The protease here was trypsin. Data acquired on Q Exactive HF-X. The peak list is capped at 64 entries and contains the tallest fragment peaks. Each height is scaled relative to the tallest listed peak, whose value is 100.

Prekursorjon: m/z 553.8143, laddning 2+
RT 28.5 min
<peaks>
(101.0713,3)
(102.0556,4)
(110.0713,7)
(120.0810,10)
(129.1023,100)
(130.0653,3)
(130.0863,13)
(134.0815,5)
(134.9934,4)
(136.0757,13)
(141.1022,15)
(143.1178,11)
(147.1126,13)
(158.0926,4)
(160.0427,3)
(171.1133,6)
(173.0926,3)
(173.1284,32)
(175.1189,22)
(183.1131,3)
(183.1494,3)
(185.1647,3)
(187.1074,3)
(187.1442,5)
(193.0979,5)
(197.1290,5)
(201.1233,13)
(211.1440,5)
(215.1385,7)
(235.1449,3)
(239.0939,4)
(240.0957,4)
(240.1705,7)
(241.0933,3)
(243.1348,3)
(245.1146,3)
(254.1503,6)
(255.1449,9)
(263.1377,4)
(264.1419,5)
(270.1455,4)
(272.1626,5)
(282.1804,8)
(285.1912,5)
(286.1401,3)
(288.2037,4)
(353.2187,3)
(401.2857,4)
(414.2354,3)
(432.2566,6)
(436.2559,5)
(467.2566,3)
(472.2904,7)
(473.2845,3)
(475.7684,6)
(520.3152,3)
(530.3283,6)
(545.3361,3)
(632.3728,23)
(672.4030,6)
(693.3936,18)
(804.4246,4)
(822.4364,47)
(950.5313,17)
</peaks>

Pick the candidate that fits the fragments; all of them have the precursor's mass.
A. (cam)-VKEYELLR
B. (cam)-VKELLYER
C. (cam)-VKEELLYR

Final answer: A, (cam)-VKEYELLR. In terms of matched b and y ions, the counts are 10 for A, 7 for B and 7 for C.

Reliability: fairly high
Fragment matches: 102.0556 immonium E, 129.1023 a1, 136.0757 immonium Y, 158.0926 y1-NH3, 175.1189 y1, 215.1385 EL-CO internal, 243.1348 EL internal, 285.1912 b2, 288.2037 y2, 401.2857 y3, 414.2354 b3, 467.2566 y7-NH3++, 475.7684 y7++, 530.3283 y4, 693.3936 y5, 804.4246 y6-H2O, 822.4364 y6, 950.5313 y7